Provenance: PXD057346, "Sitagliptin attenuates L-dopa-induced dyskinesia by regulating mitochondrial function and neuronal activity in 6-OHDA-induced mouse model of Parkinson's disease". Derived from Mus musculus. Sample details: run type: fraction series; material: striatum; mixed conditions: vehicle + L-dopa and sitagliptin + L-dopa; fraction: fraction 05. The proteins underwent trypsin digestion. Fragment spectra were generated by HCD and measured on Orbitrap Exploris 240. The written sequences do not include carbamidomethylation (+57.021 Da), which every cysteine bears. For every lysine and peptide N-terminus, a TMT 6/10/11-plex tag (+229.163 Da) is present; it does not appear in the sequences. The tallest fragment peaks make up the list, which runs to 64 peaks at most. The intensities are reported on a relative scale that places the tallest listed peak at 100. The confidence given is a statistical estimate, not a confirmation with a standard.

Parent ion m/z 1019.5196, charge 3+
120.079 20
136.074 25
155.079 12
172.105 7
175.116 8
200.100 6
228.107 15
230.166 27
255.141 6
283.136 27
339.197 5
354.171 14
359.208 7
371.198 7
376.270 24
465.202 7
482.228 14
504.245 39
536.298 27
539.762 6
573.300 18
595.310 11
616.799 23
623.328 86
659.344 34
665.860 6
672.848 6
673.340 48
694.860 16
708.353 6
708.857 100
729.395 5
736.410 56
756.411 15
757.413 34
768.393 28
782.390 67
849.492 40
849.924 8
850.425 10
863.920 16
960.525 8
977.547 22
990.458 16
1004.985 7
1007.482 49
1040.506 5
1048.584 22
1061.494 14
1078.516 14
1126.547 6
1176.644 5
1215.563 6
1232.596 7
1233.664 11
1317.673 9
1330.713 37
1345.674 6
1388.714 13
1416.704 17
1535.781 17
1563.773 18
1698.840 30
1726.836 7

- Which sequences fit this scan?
  1) EVDRYDAPGIAFYPGQAQLLSCK [99%]

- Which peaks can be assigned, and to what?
  120.079 -> immonium F; 136.074 -> immonium Y; 155.079 -> internal PG; 172.105 -> internal QA-CO; 200.100 -> internal QA; 230.166 -> whole tag; 283.136 -> internal PGQ; 339.197 -> internal APGI; 354.171 -> internal PGQA; 359.208 -> b1; 371.198 -> internal VDR; 376.270 -> y1; 465.202 -> internal FYPG; 482.228 -> internal PGQAQ; 504.245 -> b6(2+); 536.298 -> y2; 539.762 -> b7(2+); 573.300 -> b3; 595.310 -> internal PGQAQL; 616.799 -> b9(2+); 623.328 -> y3; 665.860 -> y10(2+); 673.340 -> b10(2+); 708.857 -> b11(2+); 729.395 -> b4; 736.410 -> y4; 782.390 -> b12(2+); 849.492 -> y5; 863.920 -> b13(2+); 960.525 -> y6-NH3; 977.547 -> y6; 990.458 -> b6-NH3; 1004.985 -> b16(2+); 1007.482 -> b6; 1040.506 -> b17(2+); 1048.584 -> y7; 1061.494 -> b7-NH3; 1078.516 -> b7; 1176.644 -> y8; 1215.563 -> b9-NH3; 1232.596 -> b9; 1233.664 -> y9; 1317.673 -> a10; 1330.713 -> y10; 1345.674 -> b10; 1388.714 -> a11; 1416.704 -> b11; 1535.781 -> a12; 1563.773 -> b12; 1698.840 -> a13; 1726.836 -> b13

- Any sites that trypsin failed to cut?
  Yes, 1: after R4.

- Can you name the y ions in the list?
  y1, y2, y3, y4, y5, y6, y7, y8, y9 and y10.

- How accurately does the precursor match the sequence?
  Calculation gives m/z 1019.5354, hence an error of -15.5 ppm.